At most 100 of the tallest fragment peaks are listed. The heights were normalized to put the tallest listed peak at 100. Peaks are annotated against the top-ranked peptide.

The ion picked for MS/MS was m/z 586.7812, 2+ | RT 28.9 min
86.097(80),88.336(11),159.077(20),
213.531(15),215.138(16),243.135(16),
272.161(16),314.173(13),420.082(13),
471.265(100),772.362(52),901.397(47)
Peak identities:
471.265	y4
86.097	imm L/I
772.362	y7
901.397	y8
159.077	b2
243.135	int LE
272.161	b3
215.138	int LE-28
314.173	int ALE
ID: SALEADDPAQR
Confidence: 0.90
Chemical formula: C47H77N15O20 | Theoretical neutral mass: 1171.5469 Da | Precursor mass error: +0.8 ppm | Backbone bonds with an ion: 4 of 10 | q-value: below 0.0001

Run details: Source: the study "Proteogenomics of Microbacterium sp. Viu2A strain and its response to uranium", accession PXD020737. This one is from Microbacterium sp. Proteins separated briefly by SDS-PAGE, excised as polyacrylamide bands, trypsin-digested; peptides analysed by nanoLC-MS/MS on a Q Exactive HF with a 180-min gradient. The sample: strain: Viu2A. Proteolytic enzyme: trypsin. Instrument of acquisition: Q Exactive HF.